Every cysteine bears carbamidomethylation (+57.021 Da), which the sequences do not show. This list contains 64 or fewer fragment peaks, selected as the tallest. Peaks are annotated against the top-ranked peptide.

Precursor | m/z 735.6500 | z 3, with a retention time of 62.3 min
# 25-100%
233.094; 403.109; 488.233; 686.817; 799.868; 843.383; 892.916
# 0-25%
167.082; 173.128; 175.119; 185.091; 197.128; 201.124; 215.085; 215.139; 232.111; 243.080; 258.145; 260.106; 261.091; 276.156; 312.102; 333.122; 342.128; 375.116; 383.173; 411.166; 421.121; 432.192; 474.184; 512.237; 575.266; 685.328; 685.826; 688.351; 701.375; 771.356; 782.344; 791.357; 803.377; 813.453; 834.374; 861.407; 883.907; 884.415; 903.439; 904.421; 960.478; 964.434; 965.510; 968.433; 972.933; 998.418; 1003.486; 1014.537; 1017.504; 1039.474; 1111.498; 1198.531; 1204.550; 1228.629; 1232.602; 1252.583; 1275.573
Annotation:
SP-H2O internal: 167.082
LS-CO internal: 173.128
SP internal: 185.091
LT-H2O internal: 197.128
LS internal: 201.124
LT internal: 215.139
CV-CO internal: 232.111
a2: 233.094
b2-H2O: 243.080
y2-H2O: 258.145
CV internal: 260.106
b2: 261.091
y2: 276.156
PDE internal: 342.128
b3-H2O: 403.109
b3: 421.121
y4: 488.233
y5: 575.266
y12^2: 685.328
y12^2+i: 685.826
y6: 688.351
y14^2: 771.356
y15-NH3^2: 791.357
y15^2: 799.868
y7: 803.377
y16-H2O^2: 834.374
y16^2: 843.383
y17-H2O^2: 883.907
y17-H2O^2+i: 884.415
y17^2: 892.916
y8: 904.421
y18^2: 972.933
y9: 1017.504
y11: 1232.602
Best candidate: EMCVSGGDHSQLTDLSPDEK 0.99
Modified residues: only the fixed ones
Formula: C88H141N25O37S2
Residues whose order the peaks leave open: E1-M2, G7-D8, S10-Q11, P17-D18, E19-K20

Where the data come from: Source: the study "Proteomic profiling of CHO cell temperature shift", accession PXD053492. The analysed material came from Cricetulus griseus. Sample conditions: strain: CHO-K1 (monoclonal antibody producing); material: cells; medium: SFM-II; treatment: 37 °C (no shift). Proteins were cut into peptides with trypsin. Recorded with HCD fragmentation (instrument: Orbitrap Eclipse).